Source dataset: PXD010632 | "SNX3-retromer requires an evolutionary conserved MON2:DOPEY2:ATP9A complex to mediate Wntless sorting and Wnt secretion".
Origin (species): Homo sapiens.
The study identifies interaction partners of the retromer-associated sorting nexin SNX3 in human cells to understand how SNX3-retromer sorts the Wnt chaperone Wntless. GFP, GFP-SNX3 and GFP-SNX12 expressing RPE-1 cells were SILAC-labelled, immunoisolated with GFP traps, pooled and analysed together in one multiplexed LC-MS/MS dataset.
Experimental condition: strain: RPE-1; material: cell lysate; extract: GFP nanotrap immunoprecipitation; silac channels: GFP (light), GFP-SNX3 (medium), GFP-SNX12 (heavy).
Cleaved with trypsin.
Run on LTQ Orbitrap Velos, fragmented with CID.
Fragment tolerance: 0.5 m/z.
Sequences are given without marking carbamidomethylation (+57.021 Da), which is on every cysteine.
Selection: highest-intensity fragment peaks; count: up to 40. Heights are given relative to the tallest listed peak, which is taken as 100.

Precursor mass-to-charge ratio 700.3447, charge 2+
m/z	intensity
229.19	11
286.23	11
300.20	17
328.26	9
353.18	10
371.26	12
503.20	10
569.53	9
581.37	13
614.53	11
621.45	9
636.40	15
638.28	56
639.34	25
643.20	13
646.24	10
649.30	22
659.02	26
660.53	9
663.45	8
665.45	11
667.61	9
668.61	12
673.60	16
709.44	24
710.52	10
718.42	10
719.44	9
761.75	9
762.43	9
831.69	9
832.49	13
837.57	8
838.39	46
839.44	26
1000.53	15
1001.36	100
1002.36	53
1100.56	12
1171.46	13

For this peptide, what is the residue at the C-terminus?
Lysine (K).

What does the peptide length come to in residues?
12 residues.

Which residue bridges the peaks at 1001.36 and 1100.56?
Spacing 99.20 -> valine (V), residue mass 99.07.

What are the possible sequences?
1. IDAVYEAPQEEK(+8.01) (prob. 99%)

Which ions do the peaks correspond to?
- y5+, 638.28
- y6+, 709.44
- y7+, 838.39
- y8+, 1001.36
- y9+, 1100.56
- y10+, 1171.46
- b2+, 229.19
- b3+, 300.20
- b7+, 762.43
- a4+, 371.26
- y5+ iso1, 639.34
- y6+ iso1, 710.52
- y7+ iso1, 839.44
- y8+ iso1, 1002.36